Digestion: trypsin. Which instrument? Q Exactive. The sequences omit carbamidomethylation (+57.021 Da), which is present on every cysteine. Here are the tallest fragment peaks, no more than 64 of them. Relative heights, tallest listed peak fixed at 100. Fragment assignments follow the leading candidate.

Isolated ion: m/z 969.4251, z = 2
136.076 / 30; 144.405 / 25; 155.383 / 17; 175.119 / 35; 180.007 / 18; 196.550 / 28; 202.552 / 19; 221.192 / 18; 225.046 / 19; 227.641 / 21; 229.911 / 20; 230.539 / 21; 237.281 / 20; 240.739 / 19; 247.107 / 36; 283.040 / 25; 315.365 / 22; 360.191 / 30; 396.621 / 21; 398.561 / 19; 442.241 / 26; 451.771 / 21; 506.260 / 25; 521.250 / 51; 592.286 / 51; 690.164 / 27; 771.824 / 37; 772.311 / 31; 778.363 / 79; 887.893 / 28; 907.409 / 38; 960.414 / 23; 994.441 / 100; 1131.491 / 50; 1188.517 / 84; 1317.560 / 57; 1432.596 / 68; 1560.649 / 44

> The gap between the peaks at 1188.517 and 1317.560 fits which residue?
A gap of 129.043 fits glutamate (E), residue mass 129.043.

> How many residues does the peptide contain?
Residue count: 16.

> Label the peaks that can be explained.
175.119  y1 +R
521.250  y4 +SCV
592.286  y5 +A
778.363  y6 +W
907.409  y7 +E
994.441  y8 +S
1131.491  y9 +H
1188.517  y10 +G
1317.560  y11 +E
1432.596  y12 +D
1560.649  y13 +Q
887.893  y15^2 +TI
506.260  b4
771.824  y13-H2O^2
772.311  y13-NH3^2
247.107  b2-H2O
360.191  b3-H2O
960.414  prec-H2O^2
136.076  Imm-Y

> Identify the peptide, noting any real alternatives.
- YTIQDEGHSEWASCVR (99%)

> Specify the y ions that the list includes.
y1, y4, y5, y6, y7, y8, y9, y10, y11, y12, y13 and y15.

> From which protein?
Small ribosomal subunit protein RACK1 (RACK1, A0A671VDH3), residues 140 to 155 (other genes whose proteins hold it: 1).

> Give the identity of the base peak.
Identity of m/z 994.441: y8 - the last 8 residues (SEWASCVR), charge 1+.

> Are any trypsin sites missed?
The peptide contains none.